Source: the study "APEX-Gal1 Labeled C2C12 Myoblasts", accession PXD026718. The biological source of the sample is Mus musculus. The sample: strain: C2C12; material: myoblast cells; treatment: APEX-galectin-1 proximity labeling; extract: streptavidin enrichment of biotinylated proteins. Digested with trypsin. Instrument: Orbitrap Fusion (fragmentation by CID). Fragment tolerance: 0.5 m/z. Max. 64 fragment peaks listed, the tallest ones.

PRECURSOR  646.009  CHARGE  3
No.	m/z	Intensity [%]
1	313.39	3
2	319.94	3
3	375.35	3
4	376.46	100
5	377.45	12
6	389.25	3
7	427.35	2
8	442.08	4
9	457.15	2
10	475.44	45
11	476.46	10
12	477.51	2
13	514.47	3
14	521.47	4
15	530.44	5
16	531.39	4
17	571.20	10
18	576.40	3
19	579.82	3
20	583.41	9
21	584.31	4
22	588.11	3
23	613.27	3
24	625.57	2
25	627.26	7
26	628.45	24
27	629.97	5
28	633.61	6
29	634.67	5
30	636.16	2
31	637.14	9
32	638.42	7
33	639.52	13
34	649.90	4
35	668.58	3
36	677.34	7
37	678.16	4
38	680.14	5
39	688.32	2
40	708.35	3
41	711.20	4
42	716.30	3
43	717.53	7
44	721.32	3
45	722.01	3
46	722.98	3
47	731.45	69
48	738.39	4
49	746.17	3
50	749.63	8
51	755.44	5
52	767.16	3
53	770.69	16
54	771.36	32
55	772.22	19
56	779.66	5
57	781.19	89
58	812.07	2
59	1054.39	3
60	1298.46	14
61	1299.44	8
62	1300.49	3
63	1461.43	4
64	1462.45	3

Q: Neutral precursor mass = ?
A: (m/z − 1.00728) × 3 = 1935.005 Da.

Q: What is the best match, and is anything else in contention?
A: EALLGVQEDVDEYVK[TMT6plex], very high

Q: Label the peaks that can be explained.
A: {"376.46": "y1", "377.45": "y1 iso1", "427.35": "b4", "475.44": "y2", "476.46": "y2 iso1", "576.40": "b11-H2O 2+", "583.41": "b6", "584.31": "b6 iso1", "613.27": "y8 2+", "638.42": "y3", "649.90": "b12 2+", "677.34": "y9 2+", "731.45": "b13 2+", "749.63": "y4-H2O", "755.44": "y11 2+", "781.19": "b14 2+", "812.07": "y12 2+"}

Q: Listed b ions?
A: b4, b6, b12, b13 and b14.

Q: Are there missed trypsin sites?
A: None were missed.

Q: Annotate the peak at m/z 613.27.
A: At m/z 613.27 the ion is y8 2+, which denotes the last 8 residues (EDVDEYVK), charge 2+.

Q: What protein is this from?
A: Reticulocalbin-2 (Rcn2, Q8BP92), residues 45 to 59.